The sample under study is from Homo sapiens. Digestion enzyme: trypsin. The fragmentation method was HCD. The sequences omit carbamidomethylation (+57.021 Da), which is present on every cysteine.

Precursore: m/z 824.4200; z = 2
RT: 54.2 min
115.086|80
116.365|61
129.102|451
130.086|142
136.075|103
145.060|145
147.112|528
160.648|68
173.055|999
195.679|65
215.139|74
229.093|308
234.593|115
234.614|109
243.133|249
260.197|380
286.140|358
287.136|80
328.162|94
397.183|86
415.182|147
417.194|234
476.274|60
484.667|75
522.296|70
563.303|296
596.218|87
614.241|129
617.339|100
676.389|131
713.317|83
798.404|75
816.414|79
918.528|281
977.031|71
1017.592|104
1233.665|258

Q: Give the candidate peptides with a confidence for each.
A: {"[Carbamyl]-ELESEVNKLSSELK": 0.90}

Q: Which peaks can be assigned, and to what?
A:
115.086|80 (?)
116.365|61 (?)
129.102|451 (y1-H2O)
130.086|142 (y1-NH3)
136.075|103 (?)
145.060|145 (a1)
147.112|528 (y1)
160.648|68 (?)
173.055|999 (b1)
195.679|65 (?)
215.139|74 (LE-CO internal)
229.093|308 (?)
234.593|115 (?)
234.614|109 (?)
243.133|249 (LE internal)
260.197|380 (y2)
286.140|358 (b2)
287.136|80 (?)
328.162|94 (?)
397.183|86 (?)
415.182|147 (b3)
417.194|234 (?)
476.274|60 (y4)
484.667|75 (?)
522.296|70 (?)
563.303|296 (y5)
596.218|87 (?)
614.241|129 (?)
617.339|100 (y11(2+))
676.389|131 (y6)
713.317|83 (?)
798.404|75 (?)
816.414|79 (?)
918.528|281 (y8)
977.031|71 (?)
1017.592|104 (y9)
1233.665|258 (y11)

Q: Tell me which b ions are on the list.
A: b1, b2 and b3.

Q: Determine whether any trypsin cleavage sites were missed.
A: Number missed: 1, directly after K8.